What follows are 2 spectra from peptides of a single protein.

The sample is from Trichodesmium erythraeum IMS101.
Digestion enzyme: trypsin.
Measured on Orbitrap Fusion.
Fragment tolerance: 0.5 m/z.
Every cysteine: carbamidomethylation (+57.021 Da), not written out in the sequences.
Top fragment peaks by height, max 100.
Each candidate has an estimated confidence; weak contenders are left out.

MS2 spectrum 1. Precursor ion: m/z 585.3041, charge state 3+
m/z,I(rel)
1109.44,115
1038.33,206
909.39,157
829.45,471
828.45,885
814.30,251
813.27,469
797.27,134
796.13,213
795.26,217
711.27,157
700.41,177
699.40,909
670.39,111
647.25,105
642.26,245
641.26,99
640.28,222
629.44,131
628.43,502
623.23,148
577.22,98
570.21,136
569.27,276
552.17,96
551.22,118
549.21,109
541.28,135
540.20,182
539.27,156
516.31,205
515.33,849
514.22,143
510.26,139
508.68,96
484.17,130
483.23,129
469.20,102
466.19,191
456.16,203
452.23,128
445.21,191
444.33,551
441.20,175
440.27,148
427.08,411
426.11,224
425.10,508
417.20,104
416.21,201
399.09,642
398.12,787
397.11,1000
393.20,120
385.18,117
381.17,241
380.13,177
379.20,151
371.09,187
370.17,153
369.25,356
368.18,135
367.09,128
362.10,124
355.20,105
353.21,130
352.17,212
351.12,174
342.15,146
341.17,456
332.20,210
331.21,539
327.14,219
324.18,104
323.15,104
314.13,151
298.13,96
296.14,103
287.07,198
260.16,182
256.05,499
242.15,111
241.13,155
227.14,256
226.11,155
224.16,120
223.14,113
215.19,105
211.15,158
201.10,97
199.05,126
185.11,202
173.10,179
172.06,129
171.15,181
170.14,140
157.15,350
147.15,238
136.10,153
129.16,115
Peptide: GGGDEPENGLEALAIALK
Assignment confidence: secure, 99%
Matched peaks: 147.15 is y_1, 260.16 is y_2, 287.07 is b_4, 331.21 is y_3, 416.21 is b_5, 444.33 is y_4, 445.21 is y_4 iso1, 515.33 is y_5, 516.31 is y_5 iso1, 628.43 is y_6, 629.44 is y_6 iso1, 642.26 is b_7, 699.40 is y_7, 700.41 is y_7 iso1, 813.27 is b_9, 814.30 is b_9 iso1, 828.45 is y_8, 829.45 is y_8 iso1

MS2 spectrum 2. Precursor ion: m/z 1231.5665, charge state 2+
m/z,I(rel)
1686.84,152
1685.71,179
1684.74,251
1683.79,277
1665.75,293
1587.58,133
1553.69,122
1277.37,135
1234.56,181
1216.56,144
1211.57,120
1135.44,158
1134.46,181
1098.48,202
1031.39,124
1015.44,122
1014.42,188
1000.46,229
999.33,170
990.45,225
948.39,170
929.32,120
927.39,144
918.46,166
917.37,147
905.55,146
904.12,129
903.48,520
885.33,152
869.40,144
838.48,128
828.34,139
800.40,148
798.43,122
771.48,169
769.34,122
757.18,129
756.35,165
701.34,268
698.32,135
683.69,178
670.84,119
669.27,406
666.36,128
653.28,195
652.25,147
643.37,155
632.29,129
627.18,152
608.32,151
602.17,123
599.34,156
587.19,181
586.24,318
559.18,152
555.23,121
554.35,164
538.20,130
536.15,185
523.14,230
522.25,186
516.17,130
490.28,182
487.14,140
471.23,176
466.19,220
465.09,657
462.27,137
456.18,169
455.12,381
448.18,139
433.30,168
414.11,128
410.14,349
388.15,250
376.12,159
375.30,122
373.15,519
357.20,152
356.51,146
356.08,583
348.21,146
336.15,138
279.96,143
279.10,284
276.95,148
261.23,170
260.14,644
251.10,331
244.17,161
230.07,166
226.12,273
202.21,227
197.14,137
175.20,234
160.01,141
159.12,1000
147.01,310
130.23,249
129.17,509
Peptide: DYWADKPEEVMVNSEFFDLK
Assignment confidence: secure, 99%
Matched peaks: 129.17 is y_1-H2O, 147.01 is y_1, 159.12 is imm(W), 251.10 is a_2, 260.14 is y_2, 279.10 is b_2, 375.30 is y_3, 465.09 is b_3, 466.19 is b_3 iso1, 522.25 is y_4, 536.15 is b_4, 652.25 is y_5-NH3, 669.27 is y_5, 798.43 is y_6, 885.33 is y_7, 999.33 is y_8, 1098.48 is y_9, 1134.46 is b_9, 1135.44 is b_9 iso1, 1665.75 is y_14-H2O, 1683.79 is y_14, 1684.74 is y_14 iso1

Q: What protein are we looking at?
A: VWFA domain-containing protein (Tery_3508, Q10YS6).

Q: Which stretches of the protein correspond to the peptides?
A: DYWADKPEEVMVNSEFFDLK (69-88), GGGDEPENGLEALAIALK (105-122).

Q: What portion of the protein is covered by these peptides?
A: 17% of the sequence (38 out of 230 residues).